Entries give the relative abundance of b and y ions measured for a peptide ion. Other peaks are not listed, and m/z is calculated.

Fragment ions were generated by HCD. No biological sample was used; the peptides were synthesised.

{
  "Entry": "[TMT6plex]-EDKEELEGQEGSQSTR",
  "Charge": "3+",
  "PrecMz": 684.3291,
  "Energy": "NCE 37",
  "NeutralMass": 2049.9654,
  "peaks": {"949.433": [100, "y9"],"635.311": [94, "y6"],"764.353": [72, "y7"],"860.420": [63, "b5"],"1078.476": [48, "y10"],"731.377": [41, "b4"],"602.335": [31, "b3"],"363.199": [23, "y3"],"973.504": [22, "b6"],"892.412": [21, "y8"],"175.119": [19, "y1"],"1191.560": [17, "y11"],"578.289": [15, "y5"],"491.257": [13, "y4"],"1102.547": [13, "b7"],"276.167": [8, "y2"],"366.192": [6, "b4^2+"],"1159.568": [6, "b8"],"474.240": [5, "b2"],"301.671": [4, "b3^2+"],"430.714": [4, "b5^2+"],"551.777": [3, "b7^2+"]}
}

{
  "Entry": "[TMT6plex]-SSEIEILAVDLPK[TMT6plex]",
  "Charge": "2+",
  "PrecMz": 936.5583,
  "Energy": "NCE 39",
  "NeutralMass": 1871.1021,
  "peaks": {"473.328": [100, "y2"],"775.404": [55, "b5"],"586.413": [41, "y3"],"533.277": [39, "b3"],"888.488": [31, "b6"],"376.276": [27, "y1"],"1001.572": [20, "b7"],"646.361": [18, "b4"],"1286.704": [16, "b10"],"1072.609": [15, "b8"],"317.202": [14, "b1"],"701.440": [11, "y4"],"871.545": [9, "y6"],"404.234": [8, "b2"],"800.508": [7, "y5"],"984.629": [6, "y7"],"1171.677": [5, "b9"],"1399.788": [3, "b11"],"1097.713": [2, "y8"],"1226.756": [2, "y9"]}
}

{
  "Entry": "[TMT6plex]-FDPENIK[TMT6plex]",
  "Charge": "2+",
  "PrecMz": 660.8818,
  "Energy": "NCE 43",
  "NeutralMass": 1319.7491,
  "peaks": {"492.266": [100, "b2"],"376.276": [41, "y1"],"829.498": [32, "y5"],"377.239": [26, "b1"],"489.360": [14, "y2"],"603.403": [14, "y3"],"832.404": [10, "b5"],"718.361": [7, "b4"],"732.445": [3, "y4"],"589.318": [2, "b3"],"944.525": [2, "y6"],"945.488": [2, "b6"]}
}

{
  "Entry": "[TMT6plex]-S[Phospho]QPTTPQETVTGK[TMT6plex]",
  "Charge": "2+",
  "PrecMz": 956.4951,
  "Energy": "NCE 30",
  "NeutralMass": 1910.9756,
  "peaks": {"1088.615": [100, "y8"],"1387.763": [57, "y11"],"397.169": [46, "b1"],"534.345": [43, "y3"],"433.297": [27, "y2"],"734.461": [24, "y5"],"525.227": [20, "b2"],"376.276": [14, "y1"],"1189.663": [13, "y9"],"633.413": [12, "y4"],"824.375": [12, "b5"],"863.504": [11, "y6"],"1515.822": [8, "y12"],"694.385": [6, "y11^2+"],"544.811": [5, "y8^2+"],"1178.529": [5, "b8"],"1290.710": [5, "y10"],"723.328": [4, "b4"],"991.562": [4, "y7"],"1049.487": [3, "b7"],"622.280": [2, "b3"],"758.414": [2, "y12^2+"]}
}

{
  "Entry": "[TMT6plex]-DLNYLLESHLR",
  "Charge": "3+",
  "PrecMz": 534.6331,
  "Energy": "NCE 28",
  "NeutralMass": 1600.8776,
  "peaks": {"735.387": [100, "b4"],"754.421": [95, "y6"],"572.324": [79, "b3"],"641.337": [71, "y5"],"512.294": [40, "y4"],"848.472": [40, "b5"],"377.714": [19, "y6^2+"],"867.505": [11, "y7"],"425.262": [10, "y3"],"175.119": [7, "y1"],"434.256": [7, "y7^2+"],"458.281": [7, "b2"],"256.651": [6, "y4^2+"],"288.203": [6, "y2"],"321.172": [5, "y5^2+"],"961.556": [5, "b6"],"345.197": [3, "b1"],"213.135": [2, "y3^2+"],"515.788": [2, "y8^2+"],"657.848": [2, "b9^2+"],"714.390": [2, "b10^2+"],"1030.568": [1, "y8"],"1090.598": [1, "b7"]}
}

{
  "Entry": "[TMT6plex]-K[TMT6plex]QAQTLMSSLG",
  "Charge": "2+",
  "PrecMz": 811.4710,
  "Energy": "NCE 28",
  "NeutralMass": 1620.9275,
  "peaks": {"717.413": [100, "b9^2+"],"630.381": [98, "b7^2+"],"673.897": [93, "b8^2+"],"564.861": [91, "b6^2+"],"773.955": [52, "b10^2+"],"508.319": [38, "b5^2+"],"914.582": [8, "b4"],"1128.714": [8, "b6"],"587.428": [7, "b1"],"189.123": [6, "y2"],"786.524": [6, "b3"],"1259.755": [6, "b7"],"1015.630": [4, "b5"],"276.155": [3, "y3"],"363.187": [3, "y4"],"494.228": [2, "y5"],"1346.787": [2, "b8"]}
}

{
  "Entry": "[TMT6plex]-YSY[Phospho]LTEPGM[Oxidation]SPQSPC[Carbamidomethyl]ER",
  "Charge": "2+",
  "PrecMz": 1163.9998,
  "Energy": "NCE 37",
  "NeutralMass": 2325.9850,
  "peaks": {"1066.470": [100, "b6"],"873.388": [96, "y7"],"393.234": [78, "b1"],"561.245": [67, "y4"],"175.119": [61, "y1"],"480.266": [40, "b2"],"960.420": [39, "y8"],"836.379": [36, "b4"],"723.295": [30, "b3"],"648.277": [29, "y5"],"937.427": [28, "b5"],"1261.530": [20, "y11"],"304.162": [11, "y2"],"631.269": [10, "y11^2+"]}
}

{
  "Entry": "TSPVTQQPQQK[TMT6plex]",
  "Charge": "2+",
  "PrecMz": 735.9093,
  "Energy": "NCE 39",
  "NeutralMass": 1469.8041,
  "peaks": {"729.446": [100, "y4"],"376.276": [22, "y1"],"504.334": [17, "y2"],"857.504": [9, "y5"],"632.393": [8, "y3"],"385.208": [5, "b4"],"985.563": [4, "y6"],"1086.610": [4, "y7"],"286.140": [2, "b3"]}
}

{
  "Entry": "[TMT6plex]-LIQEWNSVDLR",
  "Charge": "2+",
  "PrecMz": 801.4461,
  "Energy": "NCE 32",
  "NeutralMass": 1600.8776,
  "peaks": {"288.203": [100, "y2"],"1314.689": [31, "b9"],"343.254": [23, "b1"],"713.440": [17, "b4"],"456.338": [15, "b2"],"175.119": [13, "y1"],"1259.638": [11, "y10"],"584.397": [10, "b3"],"889.453": [8, "y7"],"1146.554": [8, "y9"],"899.519": [6, "b5"],"1013.562": [5, "b6"],"1018.495": [5, "y8"],"1100.594": [4, "b7"],"403.230": [2, "y3"],"589.330": [2, "y5"],"703.373": [2, "y6"],"1199.662": [2, "b8"],"1427.773": [2, "b10"]}
}

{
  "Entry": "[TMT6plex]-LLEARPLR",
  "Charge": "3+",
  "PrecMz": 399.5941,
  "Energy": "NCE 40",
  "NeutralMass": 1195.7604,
  "peaks": {"343.254": [100, "b1"],"175.119": [89, "y1"],"385.256": [84, "y3"],"306.701": [60, "y5^2+"],"456.338": [52, "b2"],"585.381": [37, "b3"],"288.203": [18, "y2"],"271.182": [15, "y4^2+"],"193.132": [13, "y3^2+"],"427.764": [11, "y7^2+"],"406.763": [9, "b5^2+"],"656.418": [6, "b4"],"371.222": [3, "y6^2+"],"612.394": [3, "y5"],"741.437": [2, "y6"],"854.521": [2, "y7"]}
}